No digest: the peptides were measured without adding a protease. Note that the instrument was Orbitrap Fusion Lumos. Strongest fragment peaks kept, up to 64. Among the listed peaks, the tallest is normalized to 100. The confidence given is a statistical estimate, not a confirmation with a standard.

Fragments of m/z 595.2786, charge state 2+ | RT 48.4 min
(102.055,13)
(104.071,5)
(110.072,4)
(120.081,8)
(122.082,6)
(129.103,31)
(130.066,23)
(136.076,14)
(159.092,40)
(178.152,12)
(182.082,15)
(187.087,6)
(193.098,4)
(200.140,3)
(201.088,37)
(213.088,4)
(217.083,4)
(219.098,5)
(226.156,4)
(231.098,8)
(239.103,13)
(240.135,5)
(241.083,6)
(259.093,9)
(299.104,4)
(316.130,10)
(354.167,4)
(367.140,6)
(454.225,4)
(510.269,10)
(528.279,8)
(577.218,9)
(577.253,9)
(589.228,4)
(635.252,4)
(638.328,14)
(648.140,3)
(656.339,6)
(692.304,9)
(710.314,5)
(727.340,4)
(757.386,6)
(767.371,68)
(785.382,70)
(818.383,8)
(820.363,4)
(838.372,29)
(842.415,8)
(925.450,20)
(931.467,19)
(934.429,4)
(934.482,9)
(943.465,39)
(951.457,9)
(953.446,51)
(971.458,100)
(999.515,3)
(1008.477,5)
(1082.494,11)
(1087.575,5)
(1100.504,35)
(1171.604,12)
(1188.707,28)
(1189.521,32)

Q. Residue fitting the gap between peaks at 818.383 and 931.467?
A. Measured gap 113.084 versus residue mass 113.084: a match to leucine or isoleucine (L/I).

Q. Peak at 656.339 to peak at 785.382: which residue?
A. The residue matching the gap of 129.043 is glutamate (E), residue mass 129.043.

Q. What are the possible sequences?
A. EELRQEWEA
Probability: 0.99

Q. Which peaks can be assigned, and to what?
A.
971.458 b7
785.382 b6
767.371 b6-H2O
953.446 b7-H2O
159.092 immonium W
943.465 a7
201.088 y2-H2O
1100.504 b8
931.467 y7
638.328 b5-H2O
102.055 a1
1082.494 b8-H2O
510.269 b4-H2O
316.130 internal EW
259.093 b2
231.098 a2
528.279 b4
818.383 y6
757.386 a6
656.339 b5
241.083 b2-H2O
219.098 y2
354.167 b3-H2O

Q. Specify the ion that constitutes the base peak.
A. The peak at m/z 971.458 is assigned to b7, which represents the first 7 residues (EELRQEW), charge 1+.

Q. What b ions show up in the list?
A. b2, b4, b5, b6, b7 and b8.